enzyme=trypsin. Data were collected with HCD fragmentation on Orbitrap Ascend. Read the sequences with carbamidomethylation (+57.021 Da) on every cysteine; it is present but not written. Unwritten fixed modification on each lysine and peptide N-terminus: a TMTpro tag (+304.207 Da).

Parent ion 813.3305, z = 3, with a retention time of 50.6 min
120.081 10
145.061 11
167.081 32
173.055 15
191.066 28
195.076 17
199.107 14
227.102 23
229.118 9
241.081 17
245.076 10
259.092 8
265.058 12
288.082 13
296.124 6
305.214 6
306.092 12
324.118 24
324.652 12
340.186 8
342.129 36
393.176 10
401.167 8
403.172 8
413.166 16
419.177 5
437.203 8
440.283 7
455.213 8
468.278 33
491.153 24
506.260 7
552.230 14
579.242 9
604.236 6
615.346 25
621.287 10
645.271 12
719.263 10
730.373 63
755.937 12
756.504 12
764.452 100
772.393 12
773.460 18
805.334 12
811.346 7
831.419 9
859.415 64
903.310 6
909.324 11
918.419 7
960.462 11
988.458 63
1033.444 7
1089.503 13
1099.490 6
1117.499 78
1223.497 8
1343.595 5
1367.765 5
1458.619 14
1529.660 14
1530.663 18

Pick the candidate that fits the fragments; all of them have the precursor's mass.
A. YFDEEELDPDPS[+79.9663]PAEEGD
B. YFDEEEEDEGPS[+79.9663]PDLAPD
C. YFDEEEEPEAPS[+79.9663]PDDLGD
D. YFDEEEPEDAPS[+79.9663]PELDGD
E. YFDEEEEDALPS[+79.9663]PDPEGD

Answer: D

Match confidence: 99%
Assignments:
120.081 → immonium F
173.055 → y2-H2O
191.066 → y2
199.107 → int EP-CO
227.102 → int EP
229.118 → int LD
241.081 → int EE-H2O
245.076 → int DE
259.092 → int EE
265.058 → int PS[+79.9663]
288.082 → y3-H2O
305.214 → tag ion
306.092 → y3
324.118 → int PED-H2O
340.186 → int PEL
342.129 → int PED
401.167 → y4-H2O
413.166 → int PEDA
419.177 → y4
440.283 → a1
455.213 → int PELD
468.278 → b1
491.153 → int PS[+79.9663]PE
604.236 → int PS[+79.9663]PEL
615.346 → b2
645.271 → y6
719.263 → int PS[+79.9663]PELD
730.373 → b3
811.346 → y8-H3PO4
831.419 → a4
859.415 → b4
909.324 → y8
960.462 → a5
988.458 → b5
1089.503 → a6
1099.490 → b6-H2O
1117.499 → b6
1223.497 → y12-H3PO4
1343.595 → b8
1458.619 → b9
1529.660 → b10
1530.663 → b10 iso1